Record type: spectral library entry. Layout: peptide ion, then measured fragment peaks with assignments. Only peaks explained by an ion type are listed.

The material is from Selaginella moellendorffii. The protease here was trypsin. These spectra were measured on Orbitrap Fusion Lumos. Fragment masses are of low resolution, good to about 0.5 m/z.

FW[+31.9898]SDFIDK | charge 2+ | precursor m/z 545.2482
338.2 5 a2
366.2 20 b2
522.5 25 y4
536.3 39 prec-H2O 2+
637.5 12 y5
724.5 100 y6
725.5 32 y6 M+1
828.5 5 b6
924.7 7 y7-H2O
942.6 12 y7
Certainty: probable, 90%

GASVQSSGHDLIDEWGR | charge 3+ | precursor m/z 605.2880
418.3 14 y3
511.5 14 b11-H2O 2+
520.6 32 b11 2+
547.6 58 y4
548.6 15 y4 M+1
568.0 21 b12-H2O 2+
577.1 54 b12 2+
634.7 14 b13 2+
662.4 71 y5
663.4 20 y5 M+1
686.6 60 y12 2+
699.2 18 b14 2+
750.7 100 y13 2+
775.6 33 y6
800.2 35 y14 2+
843.8 58 y15 2+
1039.7 19 b11
Certainty: secure, 99%